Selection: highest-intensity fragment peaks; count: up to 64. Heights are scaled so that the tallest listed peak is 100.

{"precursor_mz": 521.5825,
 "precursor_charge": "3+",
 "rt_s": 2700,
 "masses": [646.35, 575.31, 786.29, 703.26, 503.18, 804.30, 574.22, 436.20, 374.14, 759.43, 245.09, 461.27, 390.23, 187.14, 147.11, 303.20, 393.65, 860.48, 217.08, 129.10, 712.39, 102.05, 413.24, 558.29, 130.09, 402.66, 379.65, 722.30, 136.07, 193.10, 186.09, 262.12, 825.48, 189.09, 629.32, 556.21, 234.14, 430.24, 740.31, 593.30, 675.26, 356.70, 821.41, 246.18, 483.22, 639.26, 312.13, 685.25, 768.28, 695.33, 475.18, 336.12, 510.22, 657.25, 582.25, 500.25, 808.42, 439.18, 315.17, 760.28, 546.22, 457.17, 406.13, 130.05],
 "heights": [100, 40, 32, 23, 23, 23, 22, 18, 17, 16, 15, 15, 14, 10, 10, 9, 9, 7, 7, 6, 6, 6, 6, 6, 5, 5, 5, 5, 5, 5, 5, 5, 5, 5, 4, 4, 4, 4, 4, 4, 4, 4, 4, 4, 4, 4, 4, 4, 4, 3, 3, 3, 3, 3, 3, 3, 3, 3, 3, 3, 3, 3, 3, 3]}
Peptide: PM(ox)EEAETIANASGVK
Certainty: very high
Calculated monoisotopic mass: 1561.7294 Da | Share of listed intensity explained: 75% | Observed mass: 1561.726 Da | Cleavage: one end was not made by the enzyme | Stretches of unproven order: P1-M2
Peak identities:
mz,ion
102.05,imm. E
129.10,y1-H2O
130.09,y1-NH3
147.11,y1
186.09,internal AN
245.09,b2
246.18,y2
303.20,y3
315.17,y7-NH3²⁺
374.14,b3
390.23,y4
406.13,internal M(ox)EE
439.18,b4-CH4SO
461.27,y5
475.18,a4
500.25,parent-CH4SO³⁺
503.18,b4
510.22,b5-CH4SO
546.22,a5
556.21,b5-H2O
558.29,y6-NH3
574.22,b5
575.31,y6
629.32,y7-NH3
639.26,b6-CH4SO
646.35,y7
675.26,a6
685.25,b6-H2O
703.26,b6
740.31,b7-CH4SO
759.43,y8
786.29,b7-H2O
804.30,b7
860.48,y9

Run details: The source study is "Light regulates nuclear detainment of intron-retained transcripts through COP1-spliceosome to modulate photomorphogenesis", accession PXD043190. Organism of origin: Arabidopsis thaliana. Sample conditions: genotype: DCS2 overexpression (YFP tag); treatment: immunoprecipitation bait DCS2 (YFP tag). The protein sample was treated with trypsin for digestion. Fragment spectra were generated by HCD and measured on Orbitrap Fusion.